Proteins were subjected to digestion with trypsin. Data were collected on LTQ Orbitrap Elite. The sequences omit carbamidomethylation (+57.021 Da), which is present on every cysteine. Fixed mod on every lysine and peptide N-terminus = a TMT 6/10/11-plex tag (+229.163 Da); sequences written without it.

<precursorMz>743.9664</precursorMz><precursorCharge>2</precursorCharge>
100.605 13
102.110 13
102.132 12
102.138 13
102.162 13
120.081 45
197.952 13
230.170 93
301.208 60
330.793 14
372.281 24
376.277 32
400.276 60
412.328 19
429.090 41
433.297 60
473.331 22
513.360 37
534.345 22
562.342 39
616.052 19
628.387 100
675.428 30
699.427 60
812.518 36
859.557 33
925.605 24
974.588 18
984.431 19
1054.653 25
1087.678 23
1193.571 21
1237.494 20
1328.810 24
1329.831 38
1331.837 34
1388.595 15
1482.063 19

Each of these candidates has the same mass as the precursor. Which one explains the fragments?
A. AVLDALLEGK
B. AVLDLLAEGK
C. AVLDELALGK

A (AVLDALLEGK). Matched b and y fragment ions: 15 for A, 12 for B and 10 for C.

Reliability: 99%
Matched peaks: intact tag at 230.170, b1 at 301.208, a2 at 372.281, y1 at 376.277, b2 at 400.276, y2 at 433.297, b3 at 513.360, y3 at 562.342, b4 at 628.387, y4 at 675.428, b5 at 699.427, b6 at 812.518, y6 at 859.557, b7 at 925.605, y7 at 974.588, b8 at 1054.653, y8 at 1087.678